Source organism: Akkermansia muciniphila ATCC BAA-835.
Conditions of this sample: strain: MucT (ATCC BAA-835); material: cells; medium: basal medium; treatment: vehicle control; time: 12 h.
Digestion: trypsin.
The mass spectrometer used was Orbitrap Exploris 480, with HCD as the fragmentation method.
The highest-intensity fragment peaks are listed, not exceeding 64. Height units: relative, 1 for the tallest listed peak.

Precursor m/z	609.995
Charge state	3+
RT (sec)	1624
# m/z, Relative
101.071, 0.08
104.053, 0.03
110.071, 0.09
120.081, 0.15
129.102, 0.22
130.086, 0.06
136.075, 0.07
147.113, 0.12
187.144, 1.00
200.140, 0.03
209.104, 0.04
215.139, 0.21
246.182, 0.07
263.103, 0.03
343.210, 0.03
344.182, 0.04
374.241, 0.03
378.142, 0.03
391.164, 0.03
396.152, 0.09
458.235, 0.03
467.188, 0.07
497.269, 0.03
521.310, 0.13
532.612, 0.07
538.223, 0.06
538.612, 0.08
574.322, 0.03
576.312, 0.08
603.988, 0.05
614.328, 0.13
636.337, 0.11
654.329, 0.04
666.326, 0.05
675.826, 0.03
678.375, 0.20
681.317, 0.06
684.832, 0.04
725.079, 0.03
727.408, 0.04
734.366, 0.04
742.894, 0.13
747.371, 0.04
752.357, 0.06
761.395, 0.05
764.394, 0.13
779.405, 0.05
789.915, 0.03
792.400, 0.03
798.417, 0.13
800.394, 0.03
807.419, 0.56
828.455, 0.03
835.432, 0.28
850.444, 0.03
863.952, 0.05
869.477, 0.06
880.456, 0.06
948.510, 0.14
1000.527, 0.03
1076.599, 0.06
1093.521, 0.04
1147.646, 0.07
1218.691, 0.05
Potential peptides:
1) TIEEHAAKIAQDFQVK - confident
Formula: C81H130N22O26
Monoisotopic mass: 1826.9527 Da
Backbone bonds with an ion: 15 of 15
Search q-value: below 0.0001
Observed mass: 1826.963 Da
Residues whose order the peaks leave open: none
What each peak is: y1 147.113; y2 246.182; y3 374.241; y4 521.310; y5 636.337; y6 764.394; y7 835.432; y8 948.510; y9 1076.599; y10 1147.646; y10(2+) 574.322; y11 1218.691; y12(2+) 678.375; y13(2+) 742.894; y14(2+) 807.419; y14(3+) 538.612; y15(2+) 863.952; y15(3+) 576.312; b2 215.139; b3 344.182; b6 681.317; b7 752.357; b8 880.456; b9(2+) 497.269; b12(2+) 654.329; y1-H2O 129.102; y1-NH3 130.086; y6-NH3 747.371; y14-H2O(2+) 798.417; a2 187.144; prec-H2O(3+) 603.988; AK internal 200.140; HA internal 209.104; DF internal 263.103; EEH-H2O internal 378.142; QDF internal 391.164; EEH internal 396.152; EEHA internal 467.188; Imm-Q 101.071; Imm-H 110.071; Imm-F 120.081
Probable co-eluting peptide: LLSRAEGAAMTLGVDAPR/3 at m/z 610.00, with y3 343.210; y4 458.235; y6 614.328; b7 727.408; y8 828.455; b10 1000.527